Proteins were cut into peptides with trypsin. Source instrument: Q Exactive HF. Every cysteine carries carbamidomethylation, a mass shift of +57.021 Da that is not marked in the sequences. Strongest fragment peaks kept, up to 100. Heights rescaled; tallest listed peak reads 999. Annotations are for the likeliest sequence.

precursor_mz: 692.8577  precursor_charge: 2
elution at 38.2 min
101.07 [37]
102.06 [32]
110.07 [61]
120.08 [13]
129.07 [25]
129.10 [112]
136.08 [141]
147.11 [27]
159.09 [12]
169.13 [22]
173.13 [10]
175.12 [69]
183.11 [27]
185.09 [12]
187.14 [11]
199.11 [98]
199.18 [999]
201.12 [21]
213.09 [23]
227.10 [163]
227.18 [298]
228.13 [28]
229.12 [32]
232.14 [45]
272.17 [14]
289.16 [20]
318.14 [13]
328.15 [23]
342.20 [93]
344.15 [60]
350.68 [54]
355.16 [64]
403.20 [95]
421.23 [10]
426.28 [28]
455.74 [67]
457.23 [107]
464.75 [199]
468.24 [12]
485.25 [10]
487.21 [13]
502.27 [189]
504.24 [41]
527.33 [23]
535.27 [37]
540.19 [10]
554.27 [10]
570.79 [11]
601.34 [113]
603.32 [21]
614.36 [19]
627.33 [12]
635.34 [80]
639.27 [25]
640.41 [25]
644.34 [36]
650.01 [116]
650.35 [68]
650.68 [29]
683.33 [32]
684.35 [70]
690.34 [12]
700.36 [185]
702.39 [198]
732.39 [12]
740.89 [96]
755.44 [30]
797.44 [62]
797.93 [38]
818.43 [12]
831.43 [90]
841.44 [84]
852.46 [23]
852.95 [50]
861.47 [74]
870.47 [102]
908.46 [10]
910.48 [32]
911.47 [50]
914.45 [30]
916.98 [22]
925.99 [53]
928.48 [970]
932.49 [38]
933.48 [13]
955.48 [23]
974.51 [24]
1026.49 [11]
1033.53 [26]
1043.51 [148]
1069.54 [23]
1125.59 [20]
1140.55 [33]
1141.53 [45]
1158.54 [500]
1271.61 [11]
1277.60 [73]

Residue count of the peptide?
Peptide length = 12 residues.

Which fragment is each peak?
175.12 is y_1; 289.16 is y_2; 403.20 is y_3; 502.27 is y_4; 601.34 is y_5; 702.39 is y_6; 831.43 is y_7; 928.48 is y_8; 464.75 is y_8++; 1043.51 is y_9; 1158.54 is y_10; 1271.61 is y_11; 227.18 is b_2; 342.20 is b_3; 457.23 is b_4; 485.25 is y_4-NH3; 910.48 is y_8-H2O; 455.74 is y_8-H2O++; 1026.49 is y_9-NH3; 199.18 is a_2; 173.13 is internal TV-CO; 183.11 is internal TV-H2O; 185.09 is internal DP-CO; 199.11 is internal PQ(deam)-CO; 201.12 is internal TV; 213.09 is internal DP; 227.10 is internal PQ(deam); 229.12 is internal ID; 328.15 is internal PQ(deam)T; 344.15 is internal IDD

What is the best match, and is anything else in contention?
LIDDPQ(deam)TVVNNR (near certain, 99%)

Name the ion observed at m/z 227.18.
m/z 227.18 is identified as b_2, representing the first 2 residues (LI), charge 1+.